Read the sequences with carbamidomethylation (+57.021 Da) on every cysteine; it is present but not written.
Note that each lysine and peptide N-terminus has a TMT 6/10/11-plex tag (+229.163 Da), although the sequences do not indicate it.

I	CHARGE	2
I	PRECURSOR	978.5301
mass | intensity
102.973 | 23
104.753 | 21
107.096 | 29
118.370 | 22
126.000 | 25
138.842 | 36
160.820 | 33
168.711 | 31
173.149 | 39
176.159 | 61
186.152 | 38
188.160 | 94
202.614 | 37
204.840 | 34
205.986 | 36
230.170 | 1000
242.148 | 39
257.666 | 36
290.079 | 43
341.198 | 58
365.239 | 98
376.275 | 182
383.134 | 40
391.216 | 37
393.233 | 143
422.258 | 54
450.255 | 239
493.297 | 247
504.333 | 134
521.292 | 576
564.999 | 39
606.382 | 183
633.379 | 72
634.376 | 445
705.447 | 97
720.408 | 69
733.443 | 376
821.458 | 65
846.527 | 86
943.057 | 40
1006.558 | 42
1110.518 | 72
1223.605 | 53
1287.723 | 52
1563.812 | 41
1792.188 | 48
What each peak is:
230.170 whole tag
242.148 int(GAL)
290.079 int(CE)
365.239 a1
376.275 y1
393.233 b1
422.258 a2
450.255 b2
493.297 a3
504.333 y2
521.292 b3
606.382 a4
633.379 y3
634.376 b4
705.447 a5
720.408 y4
733.443 b5
821.458 y5
846.527 b6
1006.558 b7
1223.605 y8
1563.812 y12
Putative peptide: YGALVICETSEQK, 99%
Elemental formula: C80[13C]8H144N18[15N]2O27S
Precursor mass error: +0.9 ppm
Bonds covered: 12 of 12
Taxon: Homo sapiens
Neutral mass: 1955.046 Da

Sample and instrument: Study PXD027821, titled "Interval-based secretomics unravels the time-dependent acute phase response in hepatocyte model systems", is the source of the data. The sample derives from Homo sapiens. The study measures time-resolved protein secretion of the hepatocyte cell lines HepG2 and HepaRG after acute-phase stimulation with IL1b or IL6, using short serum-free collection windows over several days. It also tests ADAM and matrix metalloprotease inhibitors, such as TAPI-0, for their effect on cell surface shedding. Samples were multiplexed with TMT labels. Sample conditions: material: secretome (cell culture supernatant). The protease here was trypsin. Analysis was carried out on Q Exactive.